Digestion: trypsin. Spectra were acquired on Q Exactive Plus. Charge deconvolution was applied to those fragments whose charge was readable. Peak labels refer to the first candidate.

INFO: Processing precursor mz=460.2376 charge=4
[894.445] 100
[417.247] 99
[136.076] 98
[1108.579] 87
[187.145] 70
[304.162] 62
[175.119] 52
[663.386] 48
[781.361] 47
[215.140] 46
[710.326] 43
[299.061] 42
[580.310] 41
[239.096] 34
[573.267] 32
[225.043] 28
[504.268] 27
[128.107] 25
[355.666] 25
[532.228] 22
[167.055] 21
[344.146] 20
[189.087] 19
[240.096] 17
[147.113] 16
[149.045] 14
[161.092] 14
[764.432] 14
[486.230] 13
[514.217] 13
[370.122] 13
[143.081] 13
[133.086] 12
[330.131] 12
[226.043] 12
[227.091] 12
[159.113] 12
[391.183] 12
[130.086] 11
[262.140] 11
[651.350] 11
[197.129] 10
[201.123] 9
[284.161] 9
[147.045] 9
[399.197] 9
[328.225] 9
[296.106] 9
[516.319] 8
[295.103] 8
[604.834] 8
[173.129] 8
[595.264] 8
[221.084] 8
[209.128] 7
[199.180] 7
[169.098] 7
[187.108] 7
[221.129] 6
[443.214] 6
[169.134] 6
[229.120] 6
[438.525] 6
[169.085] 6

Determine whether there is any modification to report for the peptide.
Negative.

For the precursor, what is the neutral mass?
Neutral mass: 1836.921 Da; formula: (m/z − 1.00728) × 4.

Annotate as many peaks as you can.
y1-NH3 at 130.09 | y1 at 147.11 | a2 at 161.09 | b2 at 189.09 | y2 at 262.14 | b3-H2O at 284.16 | int(TLL) at 328.23 | int(DDV) at 330.13 | int(LDD) at 344.15 | y6++ at 355.67 | y7++ at 391.18 | y3 at 399.20 | int(LDDV) at 443.21 | y4 at 486.23 | y9++ at 504.27 | b5-H2O at 514.22 | b5 at 532.23 | y5 at 573.27 | y6 at 710.33 | y7 at 781.36 | y8 at 894.45 | y10 at 1108.58

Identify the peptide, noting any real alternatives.
STLDDVVTLLAHSSHDK, probability 99%

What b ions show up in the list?
b2 and b5.

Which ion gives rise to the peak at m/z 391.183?
m/z: 391.183 | Ion: y7++ | Description: the last 7 residues (AHSSHDK), charge 2+

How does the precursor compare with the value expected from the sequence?
The deviation from the calculated m/z of 460.2377 is -0.3 ppm.

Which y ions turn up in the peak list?
y1, y2, y3, y4, y5, y6, y7, y8, y9 and y10.